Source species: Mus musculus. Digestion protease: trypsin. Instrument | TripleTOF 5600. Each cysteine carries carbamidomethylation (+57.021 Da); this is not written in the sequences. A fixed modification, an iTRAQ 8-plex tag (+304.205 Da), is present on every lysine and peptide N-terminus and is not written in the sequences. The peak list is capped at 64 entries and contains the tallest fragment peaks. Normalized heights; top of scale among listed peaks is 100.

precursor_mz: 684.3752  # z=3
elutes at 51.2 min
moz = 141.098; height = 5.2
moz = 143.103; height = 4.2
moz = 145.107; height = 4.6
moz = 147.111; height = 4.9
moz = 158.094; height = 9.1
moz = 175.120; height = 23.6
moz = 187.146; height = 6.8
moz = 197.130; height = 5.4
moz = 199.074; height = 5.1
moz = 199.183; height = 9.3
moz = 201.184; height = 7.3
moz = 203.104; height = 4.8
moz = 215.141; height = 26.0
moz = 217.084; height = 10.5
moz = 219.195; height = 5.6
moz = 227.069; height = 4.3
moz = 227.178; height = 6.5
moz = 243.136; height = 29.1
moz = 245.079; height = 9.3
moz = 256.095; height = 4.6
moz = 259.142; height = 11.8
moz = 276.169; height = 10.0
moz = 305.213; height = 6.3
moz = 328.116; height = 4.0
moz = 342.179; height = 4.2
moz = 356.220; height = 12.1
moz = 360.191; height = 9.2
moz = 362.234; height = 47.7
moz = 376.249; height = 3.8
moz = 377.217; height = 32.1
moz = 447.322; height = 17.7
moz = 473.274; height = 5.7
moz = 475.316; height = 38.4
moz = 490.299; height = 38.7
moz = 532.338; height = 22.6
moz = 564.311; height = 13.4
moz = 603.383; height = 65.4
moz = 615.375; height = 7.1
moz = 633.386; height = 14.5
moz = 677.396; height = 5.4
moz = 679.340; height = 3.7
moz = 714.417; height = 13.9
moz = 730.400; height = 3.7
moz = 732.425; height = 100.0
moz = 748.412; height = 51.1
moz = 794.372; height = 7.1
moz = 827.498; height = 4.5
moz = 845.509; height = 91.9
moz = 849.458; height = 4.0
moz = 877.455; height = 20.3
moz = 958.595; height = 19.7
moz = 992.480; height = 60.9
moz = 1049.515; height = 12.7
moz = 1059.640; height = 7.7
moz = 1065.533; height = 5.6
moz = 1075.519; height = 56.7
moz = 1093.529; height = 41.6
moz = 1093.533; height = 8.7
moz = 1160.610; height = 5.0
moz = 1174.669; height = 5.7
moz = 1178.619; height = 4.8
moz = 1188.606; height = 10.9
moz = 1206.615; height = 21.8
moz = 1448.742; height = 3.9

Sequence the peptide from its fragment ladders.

The precursor sits at m/z 684.3752 with charge 3+, so the neutral mass is 2050.104 Da.

y ions in order from the C-terminus, measured from water plus a proton (19.018):
y1 175.120: +156.102 = R
y2 276.169: +101.049 = T
y3 377.217: +101.048 = T
y4 490.299: +113.082 = L/I
y5 603.383: +113.084 = L/I
y6 732.425: +129.042 = E
y7 845.509: +113.084 = L/I
y8 958.595: +113.086 = L/I
y9 1059.640: +101.045 = T
y10 1174.669: +115.029 = D
Delta (MH+ - last y): 876.44 = a gap, left open

b series (read from the N-terminus; start 1.007, a proton):
b1 362.234: +361.227 = G with the terminal +304.21
b2 475.316: +113.082 = L/I
b3 532.338: +57.022 = G
b4 633.386: +101.048 = T
b5 748.412: +115.026 = D
b6 877.455: +129.043 = E
b7 992.480: +115.025 = D
b8 1093.533: +101.053 = T
b9 1206.615: +113.082 = L/I
b11 1448.742: +242.127 = tentatively E + L/I, order unknown

Matched peptide: GLGTDEDTLIEILTTR. Calculated mass: 2050.110 Da. Note that the steps do not separate L from I.

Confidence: confident, 99%
Labelled peaks: y1 175.120, y2 276.169, y3 377.217, y4 490.299, y5 603.383, y6 732.425, y7 845.509, y8 958.595, y9 1059.640, y10 1174.669, b1 362.234, b2 475.316, b3 532.338, b4 633.386, b5 748.412, b6 877.455, b7 992.480, b8 1093.533, b9 1206.615, b11 1448.742, y1-NH3 158.094, y2-NH3 259.142, y3-NH3 360.191, y4-NH3 473.274, y6-H2O 714.417, y7-H2O 827.498, b4-H2O 615.375, b5-H2O 730.400, b8-H2O 1075.519, b9-H2O 1188.606, a2 447.322, a6 849.458, a8 1065.533, a9 1178.619, int. TL-CO 187.146, int. TL-H2O 197.130, int. TT 203.104, int. TL 215.141, int. LI 227.178, int. IE 243.136, int. LIE 356.220, tag ion 305.213